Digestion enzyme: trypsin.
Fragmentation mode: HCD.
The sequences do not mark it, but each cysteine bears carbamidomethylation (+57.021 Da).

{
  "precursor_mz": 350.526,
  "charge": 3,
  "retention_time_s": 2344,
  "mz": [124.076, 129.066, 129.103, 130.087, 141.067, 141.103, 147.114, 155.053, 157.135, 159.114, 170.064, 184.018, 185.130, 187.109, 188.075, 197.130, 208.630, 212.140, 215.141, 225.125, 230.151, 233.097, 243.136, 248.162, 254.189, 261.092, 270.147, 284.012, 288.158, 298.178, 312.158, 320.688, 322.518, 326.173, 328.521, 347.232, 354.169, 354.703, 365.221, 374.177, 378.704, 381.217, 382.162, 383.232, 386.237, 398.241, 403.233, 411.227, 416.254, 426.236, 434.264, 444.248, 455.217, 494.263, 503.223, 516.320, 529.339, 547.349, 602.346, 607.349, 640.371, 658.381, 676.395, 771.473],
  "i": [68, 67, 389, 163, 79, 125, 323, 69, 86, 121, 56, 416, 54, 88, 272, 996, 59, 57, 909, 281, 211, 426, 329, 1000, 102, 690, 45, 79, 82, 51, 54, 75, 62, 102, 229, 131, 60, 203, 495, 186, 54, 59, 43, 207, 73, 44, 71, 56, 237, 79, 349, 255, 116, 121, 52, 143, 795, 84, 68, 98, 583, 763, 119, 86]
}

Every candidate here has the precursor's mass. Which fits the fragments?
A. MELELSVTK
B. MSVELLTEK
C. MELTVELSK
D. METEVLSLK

The answer is MELELSVTK, option A.

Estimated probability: 99%
Annotated peaks:
mz,ion
129.103,y1-H2O
130.087,y1-NH3
147.114,y1
159.114,int SV-CO
187.109,int SV
208.630,y4-H2O^2
215.141,int EL-CO
225.125,int EL-H2O
230.151,y2-H2O
233.097,a2
243.136,int EL
248.162,y2
261.092,b2
270.147,int SVT-H2O
288.158,int SVT
347.232,y3
374.177,b3
386.237,y7-H2O^2
416.254,y4-H2O
434.264,y4
503.223,b4
529.339,y5-H2O
547.349,y5
658.381,y6-H2O
676.395,y6
771.473,y7-H2O